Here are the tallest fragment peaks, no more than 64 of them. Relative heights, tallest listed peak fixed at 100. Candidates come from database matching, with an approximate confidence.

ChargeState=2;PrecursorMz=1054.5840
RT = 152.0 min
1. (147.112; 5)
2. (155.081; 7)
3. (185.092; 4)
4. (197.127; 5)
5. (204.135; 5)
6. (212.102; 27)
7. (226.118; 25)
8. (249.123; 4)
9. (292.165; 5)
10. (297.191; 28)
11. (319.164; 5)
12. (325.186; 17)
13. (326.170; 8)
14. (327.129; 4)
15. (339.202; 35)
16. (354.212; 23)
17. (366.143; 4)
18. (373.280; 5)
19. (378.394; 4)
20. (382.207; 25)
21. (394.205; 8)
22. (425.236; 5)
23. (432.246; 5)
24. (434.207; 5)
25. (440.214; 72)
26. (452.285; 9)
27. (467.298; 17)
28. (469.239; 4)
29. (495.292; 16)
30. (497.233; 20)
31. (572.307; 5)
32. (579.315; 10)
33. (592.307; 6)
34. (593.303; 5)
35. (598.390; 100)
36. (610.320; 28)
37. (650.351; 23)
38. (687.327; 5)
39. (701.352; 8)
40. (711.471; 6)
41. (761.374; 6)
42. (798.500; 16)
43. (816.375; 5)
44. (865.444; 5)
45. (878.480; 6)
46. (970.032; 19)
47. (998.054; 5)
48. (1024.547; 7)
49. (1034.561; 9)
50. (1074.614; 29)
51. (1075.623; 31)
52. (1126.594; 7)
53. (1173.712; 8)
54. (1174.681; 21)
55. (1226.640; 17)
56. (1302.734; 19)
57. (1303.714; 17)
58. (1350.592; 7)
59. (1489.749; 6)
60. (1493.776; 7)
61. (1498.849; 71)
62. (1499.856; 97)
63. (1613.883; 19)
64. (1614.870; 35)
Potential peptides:
1) LGPGGLDPVEVFESLPQILK 99%
Molecular formula: C98H158N22O29
Monoisotopic mass: 2107.1565 Da
Bond coverage: 12 of 19
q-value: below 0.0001
Neutral mass: 2107.153 Da
Peak assignments: 147.112 y1, 373.280 y3, 598.390 y5, 711.471 y6, 798.500 y7, 1074.614 y9, 1302.734 y11, 1498.849 y13, 1613.883 y14, 998.054 y19++, 325.186 b4, 382.207 b5, 495.292 b6, 610.320 b7, 1034.561 b11, 592.307 b7-H2O, 297.191 a4, 354.212 a5, 467.298 a6, 212.102 int(GPG), 326.170 int(LDP), 339.202 int(LPQ), 425.236 int(LDPV), 440.214 int(PGGLD), 452.285 int(LPQI), 572.307 int(PVEVF), 701.352 int(PVEVFE), 1075.623 y9 M+1, 1499.856 y13 M+1

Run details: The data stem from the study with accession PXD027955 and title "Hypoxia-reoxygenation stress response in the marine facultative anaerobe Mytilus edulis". Taxonomy: Mytilus edulis. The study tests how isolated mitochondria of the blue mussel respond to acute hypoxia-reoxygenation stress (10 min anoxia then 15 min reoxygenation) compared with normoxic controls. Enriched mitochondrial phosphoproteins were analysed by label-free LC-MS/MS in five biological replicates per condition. Conditions of this sample: material: digestive gland mitochondria; extract: phosphoprotein enrichment; treatment: normoxic control. Digestion protease: trypsin. The mass spectrometer used for acquisition was Q Exactive.